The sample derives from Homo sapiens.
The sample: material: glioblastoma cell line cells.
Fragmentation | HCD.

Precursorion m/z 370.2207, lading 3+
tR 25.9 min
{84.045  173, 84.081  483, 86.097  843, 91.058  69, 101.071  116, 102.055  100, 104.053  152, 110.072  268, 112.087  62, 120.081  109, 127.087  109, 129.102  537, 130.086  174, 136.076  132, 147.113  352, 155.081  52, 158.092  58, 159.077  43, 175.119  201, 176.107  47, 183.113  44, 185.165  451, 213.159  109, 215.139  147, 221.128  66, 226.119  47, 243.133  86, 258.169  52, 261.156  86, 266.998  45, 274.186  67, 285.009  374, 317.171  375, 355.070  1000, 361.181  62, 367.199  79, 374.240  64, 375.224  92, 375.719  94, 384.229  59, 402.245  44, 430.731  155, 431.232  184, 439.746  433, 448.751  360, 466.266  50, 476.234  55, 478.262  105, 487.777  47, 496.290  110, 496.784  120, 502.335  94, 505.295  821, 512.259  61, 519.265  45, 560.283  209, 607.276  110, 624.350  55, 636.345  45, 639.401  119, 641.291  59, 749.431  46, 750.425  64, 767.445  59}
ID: VLEQHKLNK (0.99)
Modifications: none
Molecular formula: C49H85N15O14
Precursor mass error: +0.2 ppm
Explained intensity: 57%
Backbone bonds with an ion: 7 of 8
Protein match: Moesin (MSN, P26038)
Organism: Homo sapiens
Observed mass: 1107.640 Da
Order taken from the database: Q4-H5
Peak identities:
ion	m/z
y1	147.113
y2	261.156
y3	374.240
y4	502.335
y6	767.445
y6 2+	384.229
y7 2+	448.751
y8 2+	505.295
b2	213.159
y1-H2O	129.102
y1-NH3	130.086
y6-NH3	750.425
y6-NH3 2+	375.719
y7-H2O 2+	439.746
y8-H2O 2+	496.290
y8-NH3 2+	496.784
a2	185.165
internal LE-CO	215.139
internal LE	243.133
Imm-E-H2O	84.045
Imm-K-NH3	84.081
Imm-L/I	86.097
Imm-Q	101.071
Imm-E	102.055
Imm-H	110.072